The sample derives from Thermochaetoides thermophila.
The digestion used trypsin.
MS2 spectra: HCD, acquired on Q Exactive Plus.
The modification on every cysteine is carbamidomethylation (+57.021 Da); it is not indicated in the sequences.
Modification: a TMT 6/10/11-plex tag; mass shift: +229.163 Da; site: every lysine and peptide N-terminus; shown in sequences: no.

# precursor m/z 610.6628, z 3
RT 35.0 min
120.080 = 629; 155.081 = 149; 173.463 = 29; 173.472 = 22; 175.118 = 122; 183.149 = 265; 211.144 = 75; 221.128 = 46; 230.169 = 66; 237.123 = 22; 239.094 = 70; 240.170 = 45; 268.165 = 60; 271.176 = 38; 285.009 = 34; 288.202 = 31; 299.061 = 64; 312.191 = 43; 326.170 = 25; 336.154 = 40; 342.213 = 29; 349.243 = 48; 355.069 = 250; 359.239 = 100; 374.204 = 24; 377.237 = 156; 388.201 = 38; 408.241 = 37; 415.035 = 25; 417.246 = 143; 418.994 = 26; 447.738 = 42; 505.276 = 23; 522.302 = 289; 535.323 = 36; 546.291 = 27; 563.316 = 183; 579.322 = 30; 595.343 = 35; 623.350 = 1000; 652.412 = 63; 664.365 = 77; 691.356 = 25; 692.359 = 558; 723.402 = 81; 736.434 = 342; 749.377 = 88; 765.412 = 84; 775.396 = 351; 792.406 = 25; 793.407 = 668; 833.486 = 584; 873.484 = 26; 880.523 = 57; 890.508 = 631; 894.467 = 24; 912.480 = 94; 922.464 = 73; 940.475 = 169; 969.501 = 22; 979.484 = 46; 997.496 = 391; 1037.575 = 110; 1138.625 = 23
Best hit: FWETFGPITYAIR
Probability: 0.99
Formula: C87[13C]4H129N18[15N]O21; Intensity explained: 87%; Bonds covered: 12 of 12; Protein match: O-acetylhomoserine aminocarboxypropyltransferase (CTHT_0008580, G0S034); Residues: 253-265; Organism: Chaetomium thermophilum
Peak assignments: 120.080 Imm-F | 155.081 GP internal | 175.118 y1 | 183.149 PI-CO internal | 211.144 PI internal | 230.169 intact tag | 268.165 GPI internal | 271.176 y2-NH3 | 288.202 y2 | 312.191 PIT internal | 336.154 TYA internal | 342.213 y3-NH3 | 349.243 a1 | 359.239 y3 | 377.237 b1 | 408.241 y7-H2O²⁺ | 417.246 y7²⁺ | 505.276 y4-NH3 | 522.302 y4 | 535.323 a2 | 546.291 PITYA internal | 563.316 b2 | 623.350 y5 | 664.365 a3 | 692.359 b3 | 736.434 y6 | 765.412 a4 | 775.396 b4-H2O | 793.407 b4 | 833.486 y7 | 873.484 y8-NH3 | 890.508 y8 | 912.480 a5 | 922.464 b5-H2O | 940.475 b5 | 969.501 a6 | 979.484 b6-H2O | 997.496 b6 | 1037.575 y9 | 1138.625 y10